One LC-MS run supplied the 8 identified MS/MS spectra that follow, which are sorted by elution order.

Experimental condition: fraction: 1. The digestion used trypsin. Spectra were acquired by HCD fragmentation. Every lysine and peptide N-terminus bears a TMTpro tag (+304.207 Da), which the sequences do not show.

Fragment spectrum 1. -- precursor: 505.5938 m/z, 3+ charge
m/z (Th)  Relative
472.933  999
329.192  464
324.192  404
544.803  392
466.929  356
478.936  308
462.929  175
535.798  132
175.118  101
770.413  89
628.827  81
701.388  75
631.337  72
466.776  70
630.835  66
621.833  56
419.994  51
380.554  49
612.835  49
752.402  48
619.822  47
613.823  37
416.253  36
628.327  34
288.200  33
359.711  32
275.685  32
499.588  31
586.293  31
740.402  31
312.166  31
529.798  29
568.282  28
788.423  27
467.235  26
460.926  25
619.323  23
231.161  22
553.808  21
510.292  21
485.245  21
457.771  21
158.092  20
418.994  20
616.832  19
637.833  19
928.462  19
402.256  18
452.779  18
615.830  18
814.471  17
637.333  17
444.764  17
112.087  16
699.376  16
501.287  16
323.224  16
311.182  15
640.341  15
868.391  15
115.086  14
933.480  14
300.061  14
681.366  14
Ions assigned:
| m/z | ion |
|---|---|
| 112.087 | R-17 immonium |
| 158.092 | y_1-17 |
| 175.118 | y_1 |
| 231.161 | b_1^2 |
| 311.182 | y_3-18 |
| 312.166 | y_3-17 |
| 324.192 | b_3^2 |
| 329.192 | y_3 |
| 359.711 | b_4^2 |
| 416.253 | b_5^2 |
| 457.771 | b_6-18^2 |
| 466.776 | b_6^2 |
| 472.933 | precursor-98^3 |
| 485.245 | y_5-98 |
| 499.588 | precursor-18^3 |
| 501.287 | b_7-18^2 |
| 510.292 | b_7^2 |
| 544.803 | b_8-98^2 |
| 586.293 | y_6-98 |
| 699.376 | y_7-98 |
| 701.388 | b_4-17 |
| 770.413 | y_8-98 |
| 814.471 | b_5-17 |
| 868.391 | y_8 |
Candidate sequences:
* RADALTSS[Phospho]PGR: high
Modified residues: phosphorylation on S8
Calculated monoisotopic mass: 1513.7575 Da
Precursor neutral mass: 1513.760 Da

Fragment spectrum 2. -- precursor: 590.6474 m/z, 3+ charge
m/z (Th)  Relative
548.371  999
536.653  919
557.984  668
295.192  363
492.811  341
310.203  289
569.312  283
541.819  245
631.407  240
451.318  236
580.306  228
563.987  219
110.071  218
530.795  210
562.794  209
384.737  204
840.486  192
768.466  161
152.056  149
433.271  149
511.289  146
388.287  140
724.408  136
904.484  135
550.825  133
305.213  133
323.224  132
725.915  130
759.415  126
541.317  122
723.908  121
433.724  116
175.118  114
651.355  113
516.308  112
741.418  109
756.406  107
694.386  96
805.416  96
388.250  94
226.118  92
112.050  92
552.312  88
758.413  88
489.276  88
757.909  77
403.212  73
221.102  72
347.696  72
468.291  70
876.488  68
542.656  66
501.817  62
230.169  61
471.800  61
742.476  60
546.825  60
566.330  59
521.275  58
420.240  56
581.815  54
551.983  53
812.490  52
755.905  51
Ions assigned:
| m/z | ion |
|---|---|
| 110.071 | H immonium |
| 305.213 | whole tag |
| 384.737 | y_4-98^2 |
| 433.271 | b_1 |
| 433.724 | y_4^2 |
| 451.318 | y_1 |
| 516.308 | b_2-64 |
| 521.275 | b_6^2 |
| 546.825 | y_7-98^2 |
| 548.371 | y_2 |
| 552.312 | a_2 |
| 557.984 | precursor-98^3 |
| 562.794 | b_7-98^2 |
| 569.312 | precursor-64^3 |
| 580.306 | b_2 |
| 631.407 | y_3-98 |
| 741.418 | b_4-64 |
| 768.466 | y_4-98 |
| 805.416 | b_4 |
| 840.486 | b_5-64 |
| 876.488 | a_5 |
| 904.484 | b_5 |
Candidate sequences:
* QM[Oxidation]PQVHT[Phospho]PK: very high
Modified residues: oxidation on M2 and phosphorylation on T7
Calculated monoisotopic mass: 1768.9192 Da
Precursor neutral mass: 1768.920 Da

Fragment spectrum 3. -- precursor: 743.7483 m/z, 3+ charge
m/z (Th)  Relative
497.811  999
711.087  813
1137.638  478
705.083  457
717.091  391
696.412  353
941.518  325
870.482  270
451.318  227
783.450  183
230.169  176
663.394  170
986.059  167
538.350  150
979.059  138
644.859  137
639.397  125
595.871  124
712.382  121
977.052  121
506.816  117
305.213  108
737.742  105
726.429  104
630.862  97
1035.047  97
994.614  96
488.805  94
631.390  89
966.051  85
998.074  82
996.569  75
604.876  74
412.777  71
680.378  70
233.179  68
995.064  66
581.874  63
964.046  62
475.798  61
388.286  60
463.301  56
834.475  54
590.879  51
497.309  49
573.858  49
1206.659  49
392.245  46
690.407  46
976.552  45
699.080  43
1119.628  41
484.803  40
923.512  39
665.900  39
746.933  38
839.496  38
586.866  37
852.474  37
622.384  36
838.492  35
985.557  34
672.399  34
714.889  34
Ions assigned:
| m/z | ion |
|---|---|
| 305.213 | whole tag |
| 392.245 | b_1 |
| 412.777 | b_2^2 |
| 451.318 | y_1 |
| 463.301 | b_3^2 |
| 497.811 | b_4-98^2 |
| 538.350 | y_2 |
| 595.871 | b_6-98^2 |
| 631.390 | b_7-98^2 |
| 639.397 | y_3 |
| 644.859 | b_6^2 |
| 680.378 | b_7^2 |
| 711.087 | precursor-98^3 |
| 714.889 | b_8-18^2 |
| 726.429 | y_4 |
| 737.742 | precursor-18^3 |
| 746.933 | b_10-98^2 |
| 783.450 | y_5 |
| 852.474 | y_6-18 |
| 870.482 | y_6 |
| 923.512 | y_7-18 |
| 941.518 | y_7 |
| 994.614 | b_4-98 |
| 1119.628 | y_9-18 |
| 1137.638 | y_9 |
| 1206.659 | y_10-98 |
Candidate sequences:
* SKTS[Phospho]PVASGSTSK: very high
Modified residues: phosphorylation on S4
Calculated monoisotopic mass: 2228.2235 Da
Precursor neutral mass: 2228.223 Da

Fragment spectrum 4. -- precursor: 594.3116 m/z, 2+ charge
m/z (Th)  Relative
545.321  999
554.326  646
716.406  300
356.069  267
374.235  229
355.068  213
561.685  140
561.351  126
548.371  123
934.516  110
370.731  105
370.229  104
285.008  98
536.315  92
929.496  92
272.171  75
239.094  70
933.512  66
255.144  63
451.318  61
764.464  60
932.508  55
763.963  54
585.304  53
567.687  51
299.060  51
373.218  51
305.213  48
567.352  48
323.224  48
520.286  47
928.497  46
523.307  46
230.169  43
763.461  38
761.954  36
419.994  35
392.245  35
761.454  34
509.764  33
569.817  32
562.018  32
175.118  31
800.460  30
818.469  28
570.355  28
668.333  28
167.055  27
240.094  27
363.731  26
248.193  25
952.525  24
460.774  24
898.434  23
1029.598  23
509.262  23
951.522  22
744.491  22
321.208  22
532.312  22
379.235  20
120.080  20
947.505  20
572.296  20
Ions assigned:
| m/z | ion |
|---|---|
| 120.080 | F immonium |
| 175.118 | y_1 |
| 255.144 | y_2-17 |
| 272.171 | y_2 |
| 305.213 | whole tag |
| 373.218 | y_3 |
| 520.286 | y_4 |
| 545.321 | precursor-98^2 |
| 570.355 | b_3-98 |
| 585.304 | precursor-18^2 |
| 668.333 | b_3 |
| 716.406 | y_6 |
| 818.469 | b_5-98 |
| 898.434 | b_5-18 |
Candidate sequences:
* S[Phospho]PVFTPR: very high
Modified residues: phosphorylation on S1
Calculated monoisotopic mass: 1186.6072 Da
Precursor neutral mass: 1186.609 Da

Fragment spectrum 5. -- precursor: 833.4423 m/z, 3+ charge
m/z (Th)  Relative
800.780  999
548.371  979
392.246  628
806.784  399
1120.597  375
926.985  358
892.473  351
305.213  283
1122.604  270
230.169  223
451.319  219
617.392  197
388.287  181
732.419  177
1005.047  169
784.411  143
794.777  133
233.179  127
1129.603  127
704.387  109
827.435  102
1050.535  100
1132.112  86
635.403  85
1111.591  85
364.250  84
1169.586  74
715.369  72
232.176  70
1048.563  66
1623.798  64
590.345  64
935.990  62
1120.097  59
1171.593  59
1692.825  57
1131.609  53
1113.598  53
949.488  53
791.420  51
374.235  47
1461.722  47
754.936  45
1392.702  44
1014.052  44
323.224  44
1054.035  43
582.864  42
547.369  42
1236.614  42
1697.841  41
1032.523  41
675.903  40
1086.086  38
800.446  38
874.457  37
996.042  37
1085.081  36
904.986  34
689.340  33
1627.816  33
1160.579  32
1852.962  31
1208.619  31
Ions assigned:
| m/z | ion |
|---|---|
| 305.213 | whole tag |
| 364.250 | a_1 |
| 392.246 | b_1 |
| 451.319 | y_1 |
| 548.371 | y_2 |
| 582.864 | y_5-98^2 |
| 590.345 | b_3 |
| 617.392 | y_3-98 |
| 675.903 | y_6-98^2 |
| 704.387 | b_4 |
| 715.369 | y_3 |
| 732.419 | y_4-98 |
| 754.936 | y_8-98^2 |
| 791.420 | b_5 |
| 800.780 | precursor-98^3 |
| 827.435 | precursor-18^3 |
| 874.457 | b_6-18 |
| 892.473 | b_6 |
| 926.985 | b_12-98^2 |
| 949.488 | b_7 |
| 1005.047 | y_13-98^2 |
| 1032.523 | b_8-18 |
| 1050.535 | b_8 |
| 1054.035 | y_13^2 |
| 1208.619 | a_9 |
| 1236.614 | b_9 |
| 1852.962 | b_12-98 |
Candidate sequences:
* SPTNSTGTWKDS[Phospho]PK: very high
Modified residues: phosphorylation on S12
Calculated monoisotopic mass: 2497.3036 Da
Precursor neutral mass: 2497.305 Da

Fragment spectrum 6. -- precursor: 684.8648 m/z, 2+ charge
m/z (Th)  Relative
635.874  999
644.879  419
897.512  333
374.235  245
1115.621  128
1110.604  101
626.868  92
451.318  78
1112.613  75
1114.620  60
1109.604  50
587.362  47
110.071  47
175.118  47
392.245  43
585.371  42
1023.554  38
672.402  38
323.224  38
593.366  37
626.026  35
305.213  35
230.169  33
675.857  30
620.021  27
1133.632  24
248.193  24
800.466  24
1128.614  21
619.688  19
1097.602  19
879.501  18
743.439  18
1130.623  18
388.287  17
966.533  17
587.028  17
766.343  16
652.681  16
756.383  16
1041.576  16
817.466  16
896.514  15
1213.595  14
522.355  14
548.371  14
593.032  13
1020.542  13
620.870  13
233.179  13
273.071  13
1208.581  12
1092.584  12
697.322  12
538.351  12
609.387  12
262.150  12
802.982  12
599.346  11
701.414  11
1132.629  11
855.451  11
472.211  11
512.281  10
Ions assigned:
| m/z | ion |
|---|---|
| 175.118 | y_1 |
| 262.150 | y_2 |
| 305.213 | whole tag |
| 472.211 | b_1 |
| 585.371 | y_5 |
| 599.346 | b_4-98 |
| 635.874 | precursor-98^2 |
| 672.402 | y_6 |
| 675.857 | precursor-18^2 |
| 697.322 | b_4 |
| 743.439 | y_7 |
| 766.343 | b_5-18 |
| 800.466 | y_8 |
| 879.501 | y_9-18 |
| 896.514 | b_7-98 |
| 897.512 | y_9 |
Candidate sequences:
* S[Phospho]PGASPLLSR: very high
Modified residues: phosphorylation on S1
Calculated monoisotopic mass: 1367.7135 Da
Precursor neutral mass: 1367.715 Da

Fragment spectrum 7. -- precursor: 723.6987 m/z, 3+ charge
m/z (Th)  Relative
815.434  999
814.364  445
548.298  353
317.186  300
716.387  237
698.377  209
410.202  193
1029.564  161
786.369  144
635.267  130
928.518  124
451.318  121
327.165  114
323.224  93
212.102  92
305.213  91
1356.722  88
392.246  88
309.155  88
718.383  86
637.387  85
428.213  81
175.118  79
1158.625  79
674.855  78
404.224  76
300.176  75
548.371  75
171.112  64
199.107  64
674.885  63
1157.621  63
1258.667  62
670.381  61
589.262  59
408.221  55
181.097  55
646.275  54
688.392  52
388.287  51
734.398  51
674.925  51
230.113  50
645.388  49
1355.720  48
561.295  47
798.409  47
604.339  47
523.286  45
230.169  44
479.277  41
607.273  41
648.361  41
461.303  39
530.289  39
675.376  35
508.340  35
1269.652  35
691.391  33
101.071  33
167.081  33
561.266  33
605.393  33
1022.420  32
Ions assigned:
| m/z | ion |
|---|---|
| 101.071 | Q immonium |
| 171.112 | internal PT-28 |
| 175.118 | y_1 |
| 181.097 | internal PT-18 |
| 199.107 | internal PT |
| 212.102 | internal PN |
| 230.113 | internal TQ |
| 305.213 | whole tag |
| 309.155 | internal PTQ-18 |
| 327.165 | internal PTQ |
| 392.246 | b_1 |
| 404.224 | y_3 |
| 408.221 | y_7^2 |
| 428.213 | internal PTQT |
| 479.277 | b_2 |
| 548.298 | b_3-98 |
| 604.339 | y_5 |
| 646.275 | b_3 |
| 716.387 | b_5-98 |
| 718.383 | y_6 |
| 786.369 | a_5 |
| 798.409 | y_7-17 |
| 814.364 | b_5 |
| 815.434 | y_7 |
| 928.518 | y_8 |
| 1029.564 | y_9 |
| 1157.621 | y_10 |
| 1158.625 | y_10 iso1 |
| 1258.667 | y_11 |
| 1355.720 | y_12 |
Candidate sequences:
* SSS[Phospho]PAPTQTLPNSITQR: very high
Modified residues: phosphorylation on S3
Calculated monoisotopic mass: 2168.0799 Da
Precursor neutral mass: 2168.074 Da

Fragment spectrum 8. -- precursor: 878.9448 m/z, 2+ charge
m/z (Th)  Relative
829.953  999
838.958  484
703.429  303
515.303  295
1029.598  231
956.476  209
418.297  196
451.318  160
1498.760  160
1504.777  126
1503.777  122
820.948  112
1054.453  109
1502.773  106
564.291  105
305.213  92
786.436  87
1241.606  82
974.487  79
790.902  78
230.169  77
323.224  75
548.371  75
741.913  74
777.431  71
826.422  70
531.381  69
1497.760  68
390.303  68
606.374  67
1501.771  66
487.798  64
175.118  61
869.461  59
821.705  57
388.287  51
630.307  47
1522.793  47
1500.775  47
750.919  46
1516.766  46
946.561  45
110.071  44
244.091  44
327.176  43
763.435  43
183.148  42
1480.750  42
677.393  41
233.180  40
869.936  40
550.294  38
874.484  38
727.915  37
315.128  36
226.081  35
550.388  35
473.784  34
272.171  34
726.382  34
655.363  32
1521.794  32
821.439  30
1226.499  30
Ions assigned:
| m/z | ion |
|---|---|
| 226.081 | internal NE-18 |
| 244.091 | internal NE |
| 305.213 | whole tag |
| 315.128 | internal NEA |
| 390.303 | a_1 |
| 418.297 | b_1 |
| 473.784 | b_6^2 |
| 515.303 | b_7-98^2 |
| 531.381 | b_2 |
| 564.291 | b_7^2 |
| 630.307 | y_6 |
| 677.393 | b_10-98^2 |
| 703.429 | b_4 |
| 726.382 | b_10^2 |
| 741.913 | b_11-98^2 |
| 777.431 | b_12-98^2 |
| 790.902 | b_11^2 |
| 826.422 | b_12^2 |
| 829.953 | precursor-98^2 |
| 869.936 | precursor-18^2 |
| 946.561 | b_6 |
| 956.476 | y_9-98 |
| 1029.598 | b_7-98 |
| 1054.453 | y_9 |
| 1226.499 | y_11 |
| 1241.606 | y_12-98 |
Candidate sequences:
* LLGDSRT[Phospho]PINEAS: very high
Modified residues: phosphorylation on T7
Calculated monoisotopic mass: 1755.8729 Da
Precursor neutral mass: 1755.875 Da